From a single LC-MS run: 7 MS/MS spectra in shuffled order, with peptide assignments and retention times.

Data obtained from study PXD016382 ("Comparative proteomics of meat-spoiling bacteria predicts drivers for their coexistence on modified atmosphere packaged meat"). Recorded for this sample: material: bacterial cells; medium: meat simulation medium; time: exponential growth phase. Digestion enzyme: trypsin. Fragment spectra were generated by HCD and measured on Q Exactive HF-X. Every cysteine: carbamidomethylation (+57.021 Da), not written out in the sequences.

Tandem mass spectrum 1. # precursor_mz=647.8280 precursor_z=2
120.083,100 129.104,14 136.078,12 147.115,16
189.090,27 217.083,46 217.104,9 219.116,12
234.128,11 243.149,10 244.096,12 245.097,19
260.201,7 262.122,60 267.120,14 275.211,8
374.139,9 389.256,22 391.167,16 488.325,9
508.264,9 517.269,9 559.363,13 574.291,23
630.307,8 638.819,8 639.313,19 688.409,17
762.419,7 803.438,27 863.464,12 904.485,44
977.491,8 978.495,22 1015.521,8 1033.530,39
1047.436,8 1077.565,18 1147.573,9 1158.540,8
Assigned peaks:
- y1 +K, 147.115
- y2 +K, 275.211
- y3 +N, 389.256
- y4 +V, 488.325
- y5 +A, 559.363
- y6 +E, 688.409
- y7 +D, 803.438
- y8 +T, 904.485
- y9 +E, 1033.530
- y9^2, 517.269
- y10 +N, 1147.573
- y10^2, 574.291
- b2 +FN, 262.122
- b3 +E, 391.167
- y1-H2O, 129.104
- y9-H2O, 1015.521
- y9-H2O^2, 508.264
- b2-NH3, 245.097
- b3-NH3, 374.139
- a2, 234.128
- prec-H2O^2, 638.819
- prec-NH3^2, 639.313
- internal-TD-CO, 189.090
- internal-TD, 217.083
- internal-NK, 243.149
- internal-NE, 244.096
- immonium F, 120.083
Potential peptides:
#1 FNETDEAVNKK	99%
Elution time: 37.2 minutes

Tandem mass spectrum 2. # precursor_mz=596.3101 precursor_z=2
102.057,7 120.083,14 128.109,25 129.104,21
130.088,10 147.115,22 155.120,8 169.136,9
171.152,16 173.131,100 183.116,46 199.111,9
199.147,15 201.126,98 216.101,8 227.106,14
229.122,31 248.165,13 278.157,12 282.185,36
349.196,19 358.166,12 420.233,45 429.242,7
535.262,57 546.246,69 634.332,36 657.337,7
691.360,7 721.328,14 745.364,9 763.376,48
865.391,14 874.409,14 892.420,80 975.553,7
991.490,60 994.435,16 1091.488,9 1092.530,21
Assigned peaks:
- y1 +K, 147.115
- y2 +M, 278.157
- y3 +A, 349.196
- y4 +A, 420.233
- y5 +N[Deamidated], 535.262
- y6 +V, 634.332
- y7 +E, 763.376
- y8 +E, 892.420
- y9 +V, 991.490
- y10 +T, 1092.530
- b2 +VT, 201.126
- b4 +VE, 429.242
- y1-H2O, 129.104
- y1-NH3, 130.088
- y7-H2O, 745.364
- y8-H2O, 874.409
- b2-H2O, 183.116
- b3-H2O, 282.185
- a2, 173.131
- internal-VE, 229.122
- internal-VEE, 358.166
- immonium E, 102.057
Potential peptides:
#1 VTVEEVN[Deamidated]AAMK	99%
Elution time: 36.8 minutes

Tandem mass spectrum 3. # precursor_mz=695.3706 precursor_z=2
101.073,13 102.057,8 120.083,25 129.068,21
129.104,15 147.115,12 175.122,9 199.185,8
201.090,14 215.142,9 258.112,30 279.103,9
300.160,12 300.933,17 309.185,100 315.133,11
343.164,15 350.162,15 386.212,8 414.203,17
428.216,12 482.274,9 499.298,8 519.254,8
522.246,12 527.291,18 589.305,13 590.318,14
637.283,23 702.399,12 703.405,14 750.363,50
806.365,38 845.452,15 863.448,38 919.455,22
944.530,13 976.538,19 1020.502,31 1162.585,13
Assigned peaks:
- y3 +HGH, 350.162
- y5 +TA, 522.246
- y6 +D, 637.283
- y7 +I, 750.363
- y8 +I, 863.448
- y9 +L, 976.538
- y11 +DA, 1162.585
- b2 +AG, 129.068
- b4 +VD, 343.164
- b5 +A, 414.203
- b6 +L, 527.291
- y8-H2O, 845.452
- a2, 101.073
- a5, 386.212
- internal-DAL, 300.160
Potential peptides:
#1 AGVDALIIDTAHGH	99%
Elution time: 47.4 minutes

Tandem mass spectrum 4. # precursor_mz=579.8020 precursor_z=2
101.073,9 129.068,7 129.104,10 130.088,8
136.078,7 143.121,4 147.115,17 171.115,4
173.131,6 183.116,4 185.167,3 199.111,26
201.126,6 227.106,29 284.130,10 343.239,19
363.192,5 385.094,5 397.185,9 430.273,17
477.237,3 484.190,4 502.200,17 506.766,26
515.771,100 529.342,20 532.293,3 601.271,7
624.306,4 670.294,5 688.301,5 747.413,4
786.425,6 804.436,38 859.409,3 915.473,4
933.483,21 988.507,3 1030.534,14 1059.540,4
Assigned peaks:
- y1 +K, 147.115
- y3 +PV, 343.239
- y4 +S, 430.273
- y5 +V, 529.342
- y6 +W[Dioxidation], 747.413
- y7 +G, 804.436
- y8 +E, 933.483
- y9 +P, 1030.534
- y9^2, 515.771
- b2 +GA, 129.068
- y1-H2O, 129.104
- y1-NH3, 130.088
- y7-H2O, 786.425
- y8-H2O, 915.473
- y9-H2O^2, 506.766
- a2, 101.073
- internal-PE-CO, 199.111
- internal-PE, 227.106
- internal-PEG, 284.130
- internal-PEGW[Dioxidation], 502.200
- internal-PEGW[Dioxidation]V, 601.271
- internal-PEGW[Dioxidation]VS, 688.301
Potential peptides:
#1 GAPEGW[Dioxidation]VSPVK	90%
Elution time: 33.7 minutes

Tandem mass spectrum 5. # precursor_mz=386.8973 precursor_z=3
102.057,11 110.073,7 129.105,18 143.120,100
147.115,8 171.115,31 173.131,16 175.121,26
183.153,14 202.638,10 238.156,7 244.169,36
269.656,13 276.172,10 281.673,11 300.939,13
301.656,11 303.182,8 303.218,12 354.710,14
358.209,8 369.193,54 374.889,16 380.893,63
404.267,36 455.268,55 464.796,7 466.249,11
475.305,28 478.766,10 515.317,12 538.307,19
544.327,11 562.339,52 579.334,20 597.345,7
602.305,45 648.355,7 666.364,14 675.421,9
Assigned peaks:
- y1 +R, 175.121
- y2 +K, 303.218
- y3 +T, 404.267
- y3^2, 202.638
- y4 +A, 475.305
- y4^2, 238.156
- y5 +S, 562.339
- y5^2, 281.673
- y6 +L, 675.421
- y8^2 +RP, 464.796
- y9^2 +T, 515.317
- b5, 597.345
- y5-H2O, 544.327
- b3-H2O, 369.193
- b4-H2O, 466.249
- b5-H2O, 579.334
- b6-H2O, 666.364
- a1, 102.057
- prec-H2O^3, 380.893
Potential peptides:
#1 ETRPLSATKR	99%
Elution time: 25.4 minutes

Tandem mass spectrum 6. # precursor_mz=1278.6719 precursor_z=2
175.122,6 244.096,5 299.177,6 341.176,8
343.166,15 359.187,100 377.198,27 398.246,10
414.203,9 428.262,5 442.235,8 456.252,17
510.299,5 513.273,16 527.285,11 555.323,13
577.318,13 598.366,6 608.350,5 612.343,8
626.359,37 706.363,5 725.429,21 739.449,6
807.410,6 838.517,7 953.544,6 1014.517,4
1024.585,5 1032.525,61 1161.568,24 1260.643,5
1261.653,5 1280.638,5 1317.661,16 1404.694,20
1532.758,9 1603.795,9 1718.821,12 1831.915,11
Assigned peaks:
- y1 +R, 175.122
- y2 +W[Oxidation], 377.198
- y4 +TV, 577.318
- y5 +E, 706.363
- y6 +T, 807.410
- y8 +PQ, 1032.525
- y9 +E, 1161.568
- y10 +V, 1260.643
- y11 +G, 1317.661
- y12 +S, 1404.694
- y13 +Q, 1532.758
- y14 +A, 1603.795
- y15 +D, 1718.821
- y16 +L, 1831.915
- b5, 456.252
- b6 +V, 555.323
- b7 +A, 626.359
- b8 +V, 725.429
- b9 +L, 838.517
- b10 +D, 953.544
- b11 +A, 1024.585
- y2-H2O, 359.187
- y8-H2O, 1014.517
- b7-H2O, 608.350
- a7, 598.366
- internal-DGA, 244.096
- internal-GAVA, 299.177
- internal-DGAV, 343.166
- y10+i, 1261.653
Potential peptides:
#1 VLDGAVAVLDAQSGVEPQTETVW[Oxidation]R	90%
Elution time: 54.2 minutes

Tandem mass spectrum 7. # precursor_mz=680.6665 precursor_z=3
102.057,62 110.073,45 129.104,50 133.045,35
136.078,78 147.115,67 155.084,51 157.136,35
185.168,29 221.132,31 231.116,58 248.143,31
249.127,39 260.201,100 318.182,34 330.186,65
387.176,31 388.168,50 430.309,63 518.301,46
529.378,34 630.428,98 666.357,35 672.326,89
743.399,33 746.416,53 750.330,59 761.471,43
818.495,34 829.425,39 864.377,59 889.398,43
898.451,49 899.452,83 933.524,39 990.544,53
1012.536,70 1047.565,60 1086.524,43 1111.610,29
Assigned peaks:
- y1 +K, 147.115
- y2 +L, 260.201
- y4 +AV, 430.309
- y5 +V, 529.378
- y6 +T, 630.428
- y7 +M, 761.471
- y8 +G, 818.495
- y9 +N[Deamidated], 933.524
- y10 +G, 990.544
- y11 +G, 1047.565
- b3 +SYH, 388.168
- b7, 750.330
- b8 +N, 864.377
- y1-H2O, 129.104
- immonium E, 102.057
- immonium H, 110.073
- immonium Y, 136.078
Potential peptides:
#1 SYHYGAANEGGN[Deamidated]GMTVAVLK	98%
Elution time: 44.3 minutes